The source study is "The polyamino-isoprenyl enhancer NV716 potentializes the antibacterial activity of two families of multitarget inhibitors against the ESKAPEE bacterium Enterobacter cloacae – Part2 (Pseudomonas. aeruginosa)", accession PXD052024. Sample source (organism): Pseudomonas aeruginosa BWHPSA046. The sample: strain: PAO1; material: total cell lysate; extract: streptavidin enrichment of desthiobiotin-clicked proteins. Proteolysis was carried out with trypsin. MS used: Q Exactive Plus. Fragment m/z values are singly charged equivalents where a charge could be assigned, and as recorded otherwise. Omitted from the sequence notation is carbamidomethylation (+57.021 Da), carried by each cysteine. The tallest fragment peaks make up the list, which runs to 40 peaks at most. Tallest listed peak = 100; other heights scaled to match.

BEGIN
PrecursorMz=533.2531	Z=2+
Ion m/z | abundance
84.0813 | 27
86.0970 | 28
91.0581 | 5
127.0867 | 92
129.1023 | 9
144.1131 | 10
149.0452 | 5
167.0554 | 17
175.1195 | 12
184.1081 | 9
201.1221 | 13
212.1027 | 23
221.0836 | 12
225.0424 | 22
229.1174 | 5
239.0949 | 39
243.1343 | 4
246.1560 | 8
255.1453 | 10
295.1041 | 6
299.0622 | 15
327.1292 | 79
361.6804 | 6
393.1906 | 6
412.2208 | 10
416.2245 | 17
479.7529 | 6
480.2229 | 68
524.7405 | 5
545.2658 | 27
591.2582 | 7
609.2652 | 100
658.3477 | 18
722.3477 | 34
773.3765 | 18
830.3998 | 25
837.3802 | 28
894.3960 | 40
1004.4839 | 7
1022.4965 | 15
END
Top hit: K[Carbamyl]GDLESM[Oxidation]AR
Posterior probability: 70%
Could also be: [Carbamyl]-KGDLESM[Oxidation]AR (20%)
The site of the modification is ambiguous.
Observed mass: 1064.492 Da
Interpreted peaks for the leading candidate: 175.12 y1 | 246.16 y2 | 393.19 y3 | 480.22 y4 | 609.27 y5 | 722.35 y6 | 361.68 y6^2 | 837.38 y7 | 894.40 y8 | 416.22 y4-64 | 545.27 y5-64 | 591.26 y5-18 | 658.35 y6-64 | 773.38 y7-64 | 830.40 y8-64 | 212.10 b2-17 | 327.13 b3-17 | 144.11 a1 | 524.74 parent-17^2 | 201.12 int(DL-28) | 229.12 int(DL) | 243.13 int(LE) | 86.10 Imm-L/I